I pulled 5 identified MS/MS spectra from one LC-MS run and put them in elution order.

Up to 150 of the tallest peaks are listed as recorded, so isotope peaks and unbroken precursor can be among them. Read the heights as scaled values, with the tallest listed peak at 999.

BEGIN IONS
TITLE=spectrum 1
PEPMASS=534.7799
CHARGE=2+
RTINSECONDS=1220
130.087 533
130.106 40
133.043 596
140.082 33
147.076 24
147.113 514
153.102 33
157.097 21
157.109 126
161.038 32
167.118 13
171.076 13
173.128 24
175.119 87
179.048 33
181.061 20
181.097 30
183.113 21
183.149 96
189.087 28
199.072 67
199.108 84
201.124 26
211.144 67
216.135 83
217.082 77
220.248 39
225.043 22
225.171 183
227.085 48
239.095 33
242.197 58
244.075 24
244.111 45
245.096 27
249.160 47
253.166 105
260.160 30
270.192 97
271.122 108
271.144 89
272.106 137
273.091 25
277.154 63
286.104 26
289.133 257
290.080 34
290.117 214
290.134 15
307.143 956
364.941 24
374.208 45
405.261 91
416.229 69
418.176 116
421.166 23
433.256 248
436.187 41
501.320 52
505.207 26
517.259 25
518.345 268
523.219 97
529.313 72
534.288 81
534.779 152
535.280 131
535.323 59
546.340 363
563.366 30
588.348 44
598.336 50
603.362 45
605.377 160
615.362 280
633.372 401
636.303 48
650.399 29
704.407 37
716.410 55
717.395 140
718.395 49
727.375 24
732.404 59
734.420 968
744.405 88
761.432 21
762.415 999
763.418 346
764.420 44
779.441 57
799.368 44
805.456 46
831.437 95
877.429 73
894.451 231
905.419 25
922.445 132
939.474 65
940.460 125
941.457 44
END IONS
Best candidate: RIYLSEC[+57.0215]K
How sure: 99%
Calculated mass: 1067.5434 Da
Precursor mass error: +1.8 ppm
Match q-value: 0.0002
Fragment assignments: [(762.415, "b6"), (734.420, "a6"), (307.143, "y2"), (133.043, "imm C(cam)"), (130.087, "y1-NH3"), (147.113, "y1"), (633.372, "b5"), (546.340, "b4"), (763.418, "b6 13C"), (615.362, "b5-H2O"), (518.345, "a4"), (289.133, "y2-H2O"), (433.256, "b3"), (894.451, "a7"), (290.117, "y2-NH3"), (605.377, "a5"), (534.779, "parent^2"), (922.445, "b7"), (535.280, "parent^2 13C"), (418.176, "y3-H2O"), (253.166, "b2-NH3"), (270.192, "b2"), (523.219, "y4"), (405.261, "a3"), (744.405, "b6-H2O"), (217.082, "internal-SE"), (529.313, "b4-NH3"), (416.229, "b3-NH3"), (199.072, "internal-SE-H2O"), (277.154, "internal-IY"), (242.197, "a2"), (636.303, "y5"), (249.160, "internal-IY-CO"), (799.368, "y6"), (764.420, "b6 13C2"), (436.187, "y3"), (290.080, "internal-EC[+57.0215]"), (189.087, "internal-SE-CO"), (201.124, "internal-LS"), (505.207, "y4-H2O"), (905.419, "b7-NH3"), (173.128, "internal-LS-CO"), (183.113, "internal-LS-H2O"), (290.134, "y2-H2O 13C")]

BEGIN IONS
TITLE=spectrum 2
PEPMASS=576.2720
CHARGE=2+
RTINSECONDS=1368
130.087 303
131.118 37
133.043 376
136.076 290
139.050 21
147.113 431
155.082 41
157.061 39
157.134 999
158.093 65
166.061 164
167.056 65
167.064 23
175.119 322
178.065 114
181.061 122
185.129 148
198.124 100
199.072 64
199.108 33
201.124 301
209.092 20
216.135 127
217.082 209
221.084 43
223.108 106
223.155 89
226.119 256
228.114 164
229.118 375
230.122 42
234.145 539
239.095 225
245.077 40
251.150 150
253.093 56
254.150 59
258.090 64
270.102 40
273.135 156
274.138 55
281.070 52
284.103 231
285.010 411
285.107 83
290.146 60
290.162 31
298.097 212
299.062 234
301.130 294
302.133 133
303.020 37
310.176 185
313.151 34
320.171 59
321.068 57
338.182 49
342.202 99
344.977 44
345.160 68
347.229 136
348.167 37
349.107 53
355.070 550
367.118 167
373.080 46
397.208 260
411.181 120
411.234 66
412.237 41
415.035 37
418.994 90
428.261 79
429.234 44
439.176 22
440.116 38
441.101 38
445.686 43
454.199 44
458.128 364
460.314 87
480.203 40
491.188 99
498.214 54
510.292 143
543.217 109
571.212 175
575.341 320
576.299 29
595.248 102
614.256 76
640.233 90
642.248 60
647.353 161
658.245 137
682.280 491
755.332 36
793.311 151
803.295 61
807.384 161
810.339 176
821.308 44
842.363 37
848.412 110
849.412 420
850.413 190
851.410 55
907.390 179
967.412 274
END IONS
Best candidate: ALC[+57.0215]C[+57.0215]HLSYK
How sure: 99%
Calculated mass: 1150.5263 Da
Precursor mass error: +2.7 ppm
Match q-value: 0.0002
Fragment assignments: [(157.134, "a2"), (147.113, "y1"), (133.043, "imm C(cam)"), (458.128, "internal-C[+57.0215]C[+57.0215]H"), (130.087, "y1-NH3"), (136.076, "imm Y"), (967.412, "y7"), (397.208, "y3"), (310.176, "y2"), (571.212, "internal-LC[+57.0215]C[+57.0215]H"), (647.353, "y5"), (807.384, "y6"), (185.129, "b2"), (510.292, "y4"), (411.181, "internal-C[+57.0215]HL"), (614.256, "a5"), (345.160, "b3"), (642.248, "b5"), (320.171, "internal-HLS-H2O"), (498.214, "internal-C[+57.0215]HLS"), (338.182, "internal-HLS"), (842.363, "b7"), (755.332, "b6")]

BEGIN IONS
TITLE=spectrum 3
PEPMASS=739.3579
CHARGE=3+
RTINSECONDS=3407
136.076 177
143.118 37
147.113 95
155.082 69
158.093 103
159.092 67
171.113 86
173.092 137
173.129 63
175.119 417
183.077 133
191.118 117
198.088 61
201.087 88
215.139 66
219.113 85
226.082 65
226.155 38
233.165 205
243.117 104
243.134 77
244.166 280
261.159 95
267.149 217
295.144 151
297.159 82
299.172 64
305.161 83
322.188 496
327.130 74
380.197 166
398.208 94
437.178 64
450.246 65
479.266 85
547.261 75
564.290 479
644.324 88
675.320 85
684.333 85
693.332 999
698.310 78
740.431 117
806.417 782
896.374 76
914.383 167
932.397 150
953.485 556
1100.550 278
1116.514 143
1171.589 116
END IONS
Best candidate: EAGSQKDESLAFFIENQFR
How sure: 99%
Calculated mass: 2215.0546 Da
Precursor mass error: -1.2 ppm
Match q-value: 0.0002
Fragment assignments: [(693.332, "y5"), (806.417, "y6"), (953.485, "y7"), (322.188, "y2"), (564.290, "y4"), (175.119, "y1"), (1100.550, "y8"), (267.149, "internal-FF-CO"), (233.165, "internal-FI-CO"), (914.383, "b9-H2O"), (295.144, "internal-FF"), (932.397, "b9"), (1116.514, "b11"), (173.092, "a2"), (183.077, "b2-H2O"), (191.118, "internal-AF-CO"), (1171.589, "y9"), (158.093, "y1-NH3"), (261.159, "internal-FI"), (201.087, "b2"), (219.113, "internal-AF"), (479.266, "internal-LAFF"), (675.320, "y5-H2O"), (305.161, "y2-NH3"), (698.310, "b7-H2O"), (243.134, "internal-IE"), (547.261, "y4-NH3"), (327.130, "b4-H2O"), (215.139, "internal-IE-CO"), (450.246, "y3")]

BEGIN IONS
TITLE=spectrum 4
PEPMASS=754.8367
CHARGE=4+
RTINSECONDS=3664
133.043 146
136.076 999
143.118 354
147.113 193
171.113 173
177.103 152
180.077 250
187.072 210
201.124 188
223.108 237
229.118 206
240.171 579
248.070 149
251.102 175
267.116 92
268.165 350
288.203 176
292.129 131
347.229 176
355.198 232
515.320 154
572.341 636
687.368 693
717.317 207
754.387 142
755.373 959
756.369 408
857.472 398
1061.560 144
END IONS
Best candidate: LDSYQYGEEVMYSC[+57.0215]TEGFGIDGPASIK
How sure: 90%
Calculated mass: 3015.3154 Da
Precursor mass error: +0.8 ppm
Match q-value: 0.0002
Fragment assignments: [(136.076, "imm Y"), (687.368, "y7"), (572.341, "y6"), (857.472, "y9"), (143.118, "internal-GI-CO"), (223.108, "internal-SY-CO"), (187.072, "internal-GE"), (229.118, "b2"), (147.113, "y1"), (201.124, "a2"), (347.229, "y3"), (251.102, "internal-SY"), (171.113, "internal-GI"), (515.320, "y5"), (248.070, "internal-SC[+57.0215]"), (133.043, "imm C(cam)"), (1061.560, "y11"), (292.129, "internal-YQ")]

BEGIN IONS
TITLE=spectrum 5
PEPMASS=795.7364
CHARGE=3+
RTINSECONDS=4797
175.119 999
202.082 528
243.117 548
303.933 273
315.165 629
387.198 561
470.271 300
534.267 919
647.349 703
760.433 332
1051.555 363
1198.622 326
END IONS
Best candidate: NSLLGMEGANSIFSGFLLFPDR
How sure: 90%
Calculated mass: 2384.1835 Da
Precursor mass error: +1.6 ppm
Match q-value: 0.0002
Fragment assignments: [(175.119, "y1"), (534.267, "y4"), (647.349, "y5"), (315.165, "b3"), (387.198, "y3"), (202.082, "b2"), (1051.555, "y9"), (760.433, "y6"), (1198.622, "y10")]

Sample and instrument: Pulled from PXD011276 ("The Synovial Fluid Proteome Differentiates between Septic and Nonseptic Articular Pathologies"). Species of origin: Equus caballus. Conditions of this sample: material: synovial fluid; health: osteochondrosis; extract: ProteoMiner low-abundance protein enrichment, on-bead tryptic digest. Proteolysis: trypsin. The instrument in this experiment was Q Exactive.